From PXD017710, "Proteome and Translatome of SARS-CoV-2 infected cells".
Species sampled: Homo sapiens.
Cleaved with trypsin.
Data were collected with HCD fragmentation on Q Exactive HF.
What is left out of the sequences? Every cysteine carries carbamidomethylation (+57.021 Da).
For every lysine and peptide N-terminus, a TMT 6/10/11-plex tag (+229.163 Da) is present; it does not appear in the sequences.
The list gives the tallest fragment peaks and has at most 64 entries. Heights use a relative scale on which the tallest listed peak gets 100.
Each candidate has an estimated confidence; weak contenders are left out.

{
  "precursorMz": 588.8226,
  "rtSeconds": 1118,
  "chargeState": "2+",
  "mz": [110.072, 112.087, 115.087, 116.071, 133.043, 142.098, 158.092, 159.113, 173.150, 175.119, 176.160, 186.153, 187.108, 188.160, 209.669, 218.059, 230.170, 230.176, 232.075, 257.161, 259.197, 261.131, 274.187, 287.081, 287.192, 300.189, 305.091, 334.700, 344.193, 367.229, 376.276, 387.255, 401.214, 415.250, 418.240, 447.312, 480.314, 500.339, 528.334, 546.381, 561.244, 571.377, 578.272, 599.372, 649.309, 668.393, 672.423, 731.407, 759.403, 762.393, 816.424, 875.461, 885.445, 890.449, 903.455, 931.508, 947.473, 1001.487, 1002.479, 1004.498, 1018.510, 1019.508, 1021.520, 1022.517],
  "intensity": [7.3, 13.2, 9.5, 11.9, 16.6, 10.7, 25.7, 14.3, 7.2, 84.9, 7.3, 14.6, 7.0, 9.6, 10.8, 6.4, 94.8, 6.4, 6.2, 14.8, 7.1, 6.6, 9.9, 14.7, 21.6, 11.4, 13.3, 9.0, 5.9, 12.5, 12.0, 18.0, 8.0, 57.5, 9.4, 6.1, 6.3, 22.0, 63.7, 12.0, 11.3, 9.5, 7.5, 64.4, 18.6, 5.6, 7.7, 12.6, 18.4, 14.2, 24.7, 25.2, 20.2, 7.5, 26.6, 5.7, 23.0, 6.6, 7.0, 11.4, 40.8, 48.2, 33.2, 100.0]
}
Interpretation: GQLACGSVR - 99%
PTMs: only the fixed ones; Theoretical neutral mass: 1175.6284 Da; Precursor error: +1.9 ppm; Cleavages seen: 8 of 8; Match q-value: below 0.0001; Species: Homo sapiens; Measured neutral mass: 1175.631 Da; Order not shown by the fragments: none
What each peak is:
* 230.170 = tag ion
* 175.119 = y1
* 599.372 = b4
* 528.334 = b3
* 415.250 = b2
* 903.455 = b7
* 158.092 = y1-NH3
* 875.461 = a7
* 816.424 = b6
* 500.339 = a3
* 287.192 = b1
* 885.445 = b7-H2O
* 649.309 = y6
* 759.403 = b5
* 387.255 = a2
* 133.043 = imm C(cam)
* 257.161 = y2-NH3
* 287.081 = internal-CGS-H2O
* 159.113 = internal-SV-CO
* 762.393 = y7
* 305.091 = internal-CGS
* 112.087 = imm R-NH3
* 731.407 = a5
* 561.244 = y5-NH3
* 274.187 = y2
* 571.377 = a4
* 418.240 = y4
* 401.214 = y4-NH3
* 578.272 = y5
* 890.449 = y8
* 259.197 = a1
* 187.108 = internal-SV
* 218.059 = internal-CG
* 232.075 = internal-AC
* 344.193 = y3-NH3